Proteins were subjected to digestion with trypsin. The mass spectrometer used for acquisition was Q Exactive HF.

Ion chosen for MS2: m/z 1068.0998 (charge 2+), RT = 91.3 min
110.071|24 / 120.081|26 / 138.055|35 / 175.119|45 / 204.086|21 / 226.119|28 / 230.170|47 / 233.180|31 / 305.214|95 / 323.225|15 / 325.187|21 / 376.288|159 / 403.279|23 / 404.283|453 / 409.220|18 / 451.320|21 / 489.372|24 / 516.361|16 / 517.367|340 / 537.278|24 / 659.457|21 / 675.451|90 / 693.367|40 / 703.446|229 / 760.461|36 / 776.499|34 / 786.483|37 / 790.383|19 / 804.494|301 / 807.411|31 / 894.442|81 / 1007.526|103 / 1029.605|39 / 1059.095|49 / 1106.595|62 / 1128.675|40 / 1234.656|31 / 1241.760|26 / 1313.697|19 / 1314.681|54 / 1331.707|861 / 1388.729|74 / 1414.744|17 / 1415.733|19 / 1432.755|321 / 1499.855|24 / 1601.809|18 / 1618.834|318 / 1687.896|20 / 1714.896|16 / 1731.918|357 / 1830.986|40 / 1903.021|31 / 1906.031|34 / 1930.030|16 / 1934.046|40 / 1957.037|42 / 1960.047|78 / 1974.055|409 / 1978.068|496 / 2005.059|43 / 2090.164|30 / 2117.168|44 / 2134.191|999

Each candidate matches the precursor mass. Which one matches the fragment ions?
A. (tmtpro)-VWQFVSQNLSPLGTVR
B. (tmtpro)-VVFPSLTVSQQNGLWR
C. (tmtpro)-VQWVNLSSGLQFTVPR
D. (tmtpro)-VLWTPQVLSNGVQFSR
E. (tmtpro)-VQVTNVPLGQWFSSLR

The answer is D.

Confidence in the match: confident
Identified fragments:
y1: 175.119
y3: 409.220
y4: 537.278
y6: 693.367
y7: 807.411
y8: 894.442
y9: 1007.526
y10: 1106.595
y11: 1234.656
y12: 1331.707
y13: 1432.755
y14: 1618.834
y15: 1731.918
b1: 404.283
b2: 517.367
b3: 703.446
b4: 804.494
b6: 1029.605
b7: 1128.675
b8: 1241.760
b11: 1499.855
y7-NH3: 790.383
y12-H2O: 1313.697
y12-NH3: 1314.681
y13-H2O: 1414.744
y13-NH3: 1415.733
y14-NH3: 1601.809
y15-NH3: 1714.896
b4-H2O: 786.483
a1: 376.288
a2: 489.372
a3: 675.451
a4: 776.499
precursor-H2O^2+: 1059.095
internal PQ: 226.119
internal PQV: 325.187
imm. F: 120.081
cleaved tag: 305.214